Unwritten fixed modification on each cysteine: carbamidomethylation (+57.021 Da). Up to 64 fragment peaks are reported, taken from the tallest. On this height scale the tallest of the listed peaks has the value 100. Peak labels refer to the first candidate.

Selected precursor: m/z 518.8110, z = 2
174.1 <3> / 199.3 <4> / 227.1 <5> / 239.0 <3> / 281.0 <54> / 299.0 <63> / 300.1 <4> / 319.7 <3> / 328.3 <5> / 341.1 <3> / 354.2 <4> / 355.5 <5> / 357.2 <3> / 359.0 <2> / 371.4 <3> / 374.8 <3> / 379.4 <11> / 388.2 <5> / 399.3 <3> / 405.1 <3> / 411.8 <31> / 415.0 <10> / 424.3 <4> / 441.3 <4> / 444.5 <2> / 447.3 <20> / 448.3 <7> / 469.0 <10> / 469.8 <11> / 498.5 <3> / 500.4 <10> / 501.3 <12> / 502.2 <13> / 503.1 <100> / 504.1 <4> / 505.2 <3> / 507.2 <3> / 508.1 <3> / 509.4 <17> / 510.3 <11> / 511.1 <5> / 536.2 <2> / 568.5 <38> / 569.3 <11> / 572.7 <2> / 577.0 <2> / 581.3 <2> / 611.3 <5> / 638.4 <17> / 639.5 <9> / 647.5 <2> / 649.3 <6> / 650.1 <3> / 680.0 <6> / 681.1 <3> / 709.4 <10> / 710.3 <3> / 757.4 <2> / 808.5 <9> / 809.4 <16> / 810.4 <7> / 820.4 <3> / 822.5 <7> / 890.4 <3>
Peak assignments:
mz,ion
328.3,b3
388.2,y4
399.3,b4
411.8,y8++
501.3,y5
536.2,b5
638.4,y6
639.5,y6 isotope
649.3,b6
650.1,b6 isotope
709.4,y7
710.3,y7 isotope
822.5,y8
890.4,b9
Putative peptide: VDLAHLVAAK 99%
Mods: none | Molecular formula: C47H81N13O13 | Calculated mass: 1035.6077 Da | Share of listed intensity explained: 18% | Backbone bonds with an ion: 6 of 9 | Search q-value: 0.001 | Protein match: Glyceraldehyde-3-phosphate dehydrogenase (KP509_32G068400, A0A8T2QUK8) | Residues: 395-404 | Termini: one end was not made by the enzyme | Order not fixed by the main ion series: V1-D2, V7-A9

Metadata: The sample was taken from Ceratopteris richardii. Sample details: run type: fraction series; material: frond extract; extract: native extract, size exclusion chromatography. Peptides were generated by digestion with trypsin. Note that the instrument was Orbitrap Fusion. Fragment m/z values are accurate only to about 0.5.